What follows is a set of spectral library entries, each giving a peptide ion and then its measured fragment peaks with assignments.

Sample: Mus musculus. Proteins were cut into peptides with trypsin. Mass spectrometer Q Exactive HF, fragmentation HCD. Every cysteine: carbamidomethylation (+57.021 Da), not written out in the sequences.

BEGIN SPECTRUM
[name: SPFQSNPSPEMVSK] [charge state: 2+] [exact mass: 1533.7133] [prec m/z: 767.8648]
1150.53 : 838
1112.60 : 173
1075.50 : 239 "y10"
1037.49 : 265
988.47 : 86 "y9"
983.56 : 458
980.46 : 78
896.53 : 372
874.43 : 640 "y8"
849.42 : 502
783.44 : 999
777.38 : 64 "y7"
748.37 : 370
726.42 : 219
690.35 : 356 "y6"
687.40 : 489
655.39 : 148
641.29 : 76 "int(PSPEMV)"
624.29 : 628
575.77 : 168
544.29 : 700
542.23 : 88 "int(PSPEM)"
527.33 : 167
464.25 : 70 "y4"
460.22 : 103 "b4"
457.21 : 70 "int(PEMV)"
431.23 : 77
414.24 : 650
397.22 : 157
377.11 : 151
373.19 : 80 "int(PFQ)"
359.10 : 72
358.14 : 76 "int(PEM)"
349.19 : 75
333.21 : 66 "y3"
332.16 : 184 "b3"
314.15 : 185 "b3-H2O"
290.08 : 91
287.10 : 85
286.15 : 65
285.15 : 169
276.13 : 71
270.11 : 210
269.09 : 82
248.07 : 183
244.16 : 88
234.14 : 279 "y2"
227.10 : 164
222.73 : 115
217.13 : 84
212.10 : 70
199.07 : 87
185.09 : 407 "b2"
175.12 : 462
171.08 : 65
157.10 : 397 "a2"
155.08 : 88
147.11 : 216 "y1"
147.08 : 64
136.08 : 159
130.09 : 65 "y1-NH3"
129.10 : 303 "y1-H2O"
127.09 : 81
120.08 : 599 "Imm-F"
END SPECTRUM
Match probability: 0.90

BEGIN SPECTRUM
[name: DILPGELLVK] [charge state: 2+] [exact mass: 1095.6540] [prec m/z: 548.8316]
868.55 : 42 "y8"
755.46 : 338 "y7"
736.30 : 14
735.30 : 10
722.44 : 13
658.41 : 87 "y6"
652.26 : 15
609.36 : 81 "int(PGELLV)"
601.39 : 14 "y5"
581.37 : 34
556.25 : 49
555.25 : 37
529.24 : 13
520.73 : 17
520.25 : 150
511.72 : 12
510.29 : 206 "int(PGELL)"
503.22 : 31
492.28 : 15
488.21 : 14
482.29 : 95
476.22 : 14
472.35 : 36 "y4"
429.17 : 18
419.20 : 264
413.24 : 11 "int(GELL)"
405.21 : 33
402.18 : 43
397.21 : 240 "int(LPGE)"
378.24 : 155 "y7^2"
369.21 : 44
359.26 : 50 "y3"
351.20 : 11
347.22 : 34
304.98 : 29
302.11 : 17
300.15 : 45 "int(GEL)"
294.18 : 49
287.15 : 11
284.12 : 207 "int(PGE)"
274.12 : 18
246.18 : 44 "y2"
243.13 : 12 "int(EL)"
229.12 : 409 "b2"
211.14 : 14 "int(LP)"
201.12 : 999 "a2"
201.10 : 18
197.13 : 30
185.16 : 15
183.11 : 32
175.12 : 46
173.13 : 39
170.06 : 11
159.09 : 16
157.11 : 11
156.10 : 43
155.08 : 38 "int(PG)"
147.11 : 155 "y1"
141.10 : 37
136.08 : 69
130.09 : 110 "y1-NH3"
130.06 : 171
129.10 : 138 "y1-H2O"
120.08 : 176
END SPECTRUM
Match probability: 0.99

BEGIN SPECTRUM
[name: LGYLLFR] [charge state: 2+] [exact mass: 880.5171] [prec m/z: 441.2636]
768.44 : 687 "y6"
751.41 : 11 "y6-NH3"
711.42 : 225 "y5"
568.32 : 29
548.35 : 397 "y4"
531.33 : 15 "y4-NH3"
497.28 : 60
447.26 : 15 "b4"
435.27 : 362 "y3"
418.24 : 79 "y3-NH3"
400.23 : 192
383.20 : 16
382.65 : 31
354.09 : 11
350.22 : 13
343.70 : 13
334.17 : 195 "b3"
322.19 : 150 "y2"
305.16 : 156 "y2-NH3"
304.98 : 35
303.18 : 41
294.18 : 11
289.15 : 14
284.20 : 17
277.15 : 49 "int(YL)"
267.15 : 11
262.16 : 13
261.16 : 74 "int(LF)"
249.16 : 98
244.16 : 86
237.13 : 12
234.15 : 11
233.16 : 65 "int(LF-CO)"
227.17 : 40 "int(LL)"
226.12 : 15
225.12 : 12
221.09 : 68 "int(GY)"
207.11 : 16
201.12 : 35
200.62 : 11
199.18 : 43 "int(LL-CO)"
193.10 : 52 "int(GY-CO)"
190.10 : 42
183.15 : 33
175.12 : 389 "y1"
173.13 : 47
171.11 : 129 "b2"
170.06 : 14
169.10 : 11
166.06 : 16
159.09 : 31
158.09 : 107 "y1-NH3"
155.08 : 35
147.11 : 71
147.08 : 15
143.12 : 108 "a2"
141.10 : 13
136.08 : 14
136.08 : 999 "Imm-Y"
130.10 : 11
130.09 : 45
129.10 : 109
127.09 : 11
120.08 : 307 "Imm-F"
END SPECTRUM
Match probability: 0.99

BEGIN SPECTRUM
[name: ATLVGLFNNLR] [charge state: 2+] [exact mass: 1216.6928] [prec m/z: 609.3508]
1086.53 : 28
1045.62 : 84 "y9"
934.53 : 27
933.55 : 115
932.53 : 365 "y8"
882.45 : 61
860.56 : 24
859.57 : 23
833.46 : 999 "y7"
825.43 : 26
816.43 : 43 "y7-NH3"
776.44 : 132 "y6"
705.43 : 45
678.36 : 51
663.36 : 284 "y5"
646.33 : 24 "y5-NH3"
592.35 : 85
565.28 : 50
545.32 : 32
521.31 : 46
516.29 : 95 "y4"
499.26 : 32 "y4-NH3"
402.24 : 24 "y3"
385.22 : 26 "y3-NH3"
374.24 : 51
355.07 : 34
332.20 : 47
330.18 : 23
288.20 : 33 "y2"
286.18 : 79 "b3"
273.13 : 32
270.18 : 46 "int(LVG)"
268.16 : 493 "b3-H2O"
262.12 : 32 "int(FN)"
261.16 : 137
244.13 : 41
240.17 : 26
233.16 : 33
228.13 : 25 "int(NL)"
226.12 : 50
223.14 : 32
219.11 : 54
217.13 : 43
215.14 : 42 "int(TL)"
213.16 : 46 "int(LV)"
191.12 : 37
189.07 : 24
187.14 : 53 "int(TL-CO)"
185.16 : 159 "int(LV-CO)"
175.12 : 159 "y1"
173.09 : 115 "b2"
169.13 : 24
159.09 : 241
158.09 : 29 "y1-NH3"
155.08 : 108 "b2-H2O"
147.11 : 54
145.10 : 68 "a2"
143.12 : 23
136.08 : 81
132.08 : 44
130.09 : 29
130.06 : 94
129.10 : 161
120.08 : 269 "Imm-F"
END SPECTRUM
Match probability: 0.99

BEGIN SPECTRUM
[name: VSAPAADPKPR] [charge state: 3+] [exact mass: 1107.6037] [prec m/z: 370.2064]
851.47 : 74 "y8"
754.42 : 169 "y7"
683.38 : 106 "y6"
650.37 : 29
637.31 : 47
612.34 : 50 "y5"
566.27 : 71
565.27 : 21
500.28 : 24
497.32 : 999 "y4"
482.30 : 42
480.29 : 36 "y4-NH3"
466.28 : 20
461.76 : 12 "y9^2"
437.23 : 28
426.24 : 243
400.27 : 51 "y3"
377.71 : 59 "y7^2"
376.21 : 28
373.08 : 20
360.71 : 21
355.16 : 295 "int(PAAD)"
355.07 : 259
352.19 : 12
333.67 : 21
325.69 : 16
319.67 : 22
303.02 : 53
299.06 : 30
288.20 : 28
285.01 : 393
272.17 : 236 "y2"
272.14 : 14
268.98 : 56
258.11 : 12 "int(AAD)"
255.14 : 79 "y2-NH3"
249.16 : 176 "y4^2"
246.16 : 18
246.13 : 23
240.13 : 165 "b3-H2O"
240.10 : 24
239.11 : 38
226.15 : 59 "int(PK)"
212.14 : 30
195.11 : 25
187.11 : 56 "b2"
183.15 : 20
175.12 : 223 "y1"
173.09 : 32
169.10 : 407 "b2-H2O"
159.11 : 116 "a2"
159.09 : 21
159.08 : 25 "int(SA)"
158.09 : 33 "y1-NH3"
147.11 : 47
145.10 : 84
143.08 : 25 "int(AA)"
141.10 : 272
136.08 : 79
131.08 : 91 "int(SA-CO)"
130.09 : 70
129.11 : 12 "Imm-R"
129.10 : 288
120.08 : 55
END SPECTRUM
Match probability: 0.99